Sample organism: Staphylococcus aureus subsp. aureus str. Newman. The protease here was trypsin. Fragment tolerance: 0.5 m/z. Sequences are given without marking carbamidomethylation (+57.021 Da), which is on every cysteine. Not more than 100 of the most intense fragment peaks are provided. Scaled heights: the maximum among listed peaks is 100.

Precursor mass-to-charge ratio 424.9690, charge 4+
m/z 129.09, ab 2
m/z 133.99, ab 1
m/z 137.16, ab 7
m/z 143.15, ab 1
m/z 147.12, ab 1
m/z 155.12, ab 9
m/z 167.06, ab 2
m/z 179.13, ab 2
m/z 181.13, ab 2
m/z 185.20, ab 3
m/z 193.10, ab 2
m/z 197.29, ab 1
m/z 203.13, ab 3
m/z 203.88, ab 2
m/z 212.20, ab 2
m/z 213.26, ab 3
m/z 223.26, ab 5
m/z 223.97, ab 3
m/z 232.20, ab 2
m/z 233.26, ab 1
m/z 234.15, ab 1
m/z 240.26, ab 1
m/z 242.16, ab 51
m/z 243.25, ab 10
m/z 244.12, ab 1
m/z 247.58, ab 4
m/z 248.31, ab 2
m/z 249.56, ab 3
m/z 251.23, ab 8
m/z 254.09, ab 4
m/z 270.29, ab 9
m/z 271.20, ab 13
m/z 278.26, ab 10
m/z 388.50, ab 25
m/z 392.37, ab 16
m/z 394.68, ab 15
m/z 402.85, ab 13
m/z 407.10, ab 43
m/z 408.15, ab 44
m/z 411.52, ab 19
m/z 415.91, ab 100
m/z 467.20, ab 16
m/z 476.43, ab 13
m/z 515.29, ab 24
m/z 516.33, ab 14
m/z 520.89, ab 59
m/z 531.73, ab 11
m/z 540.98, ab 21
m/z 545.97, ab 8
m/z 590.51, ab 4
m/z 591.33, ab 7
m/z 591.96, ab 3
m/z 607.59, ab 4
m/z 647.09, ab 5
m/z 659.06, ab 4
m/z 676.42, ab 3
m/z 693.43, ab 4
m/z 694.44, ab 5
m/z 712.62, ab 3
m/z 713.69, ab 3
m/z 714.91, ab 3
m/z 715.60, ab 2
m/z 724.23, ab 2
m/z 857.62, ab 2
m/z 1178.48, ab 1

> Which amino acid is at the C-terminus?
K = lysine.

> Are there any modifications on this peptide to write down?
Yes. Reportable: a heavy SILAC label on K4, a heavy SILAC label on K12 and a heavy SILAC label on K14.

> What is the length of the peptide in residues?
Peptide length = 14 residues.

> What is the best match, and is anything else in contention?
1. HIEK[Label:13C(6)15N(2)]TEEQSSDK[Label:13C(6)15N(2)]NK[Label:13C(6)15N(2)] (almost certain)

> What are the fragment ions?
{"y_1 +K[Label:13C(6)15N(2)]": 155.12, "y_3++ +K[Label:13C(6)15N(2)]N": 203.13, "y_6 +SSD": 694.44, "y_7++ +Q": 411.52, "y_8++ +E": 476.43, "y_9++ +E": 540.98, "y_10++ +T": 591.33, "y_10+++": 394.68, "y_13+++ +IEK[Label:13C(6)15N(2)]": 520.89, "b_2 +HI": 251.23, "b_9++": 545.97, "b_11++ +SD": 647.09, "y_1-H2O": 137.16, "y_6-H2O": 676.42, "y_7-H2O++": 402.85, "y_8-H2O++": 467.20, "y_9-H2O++": 531.73, "a_2": 223.26, "b_13+++ or y_13-NH3+++": 515.29}

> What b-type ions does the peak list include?
b2, b9 and b11.

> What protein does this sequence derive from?
Lysostaphin resistance protein A (lyrA, A0A0H3KA40), residues 406 to 419.

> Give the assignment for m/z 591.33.
The peak at m/z 591.33 is the ion y_10++, which here means the last 10 residues (TEEQSSDKNK), charge 2+.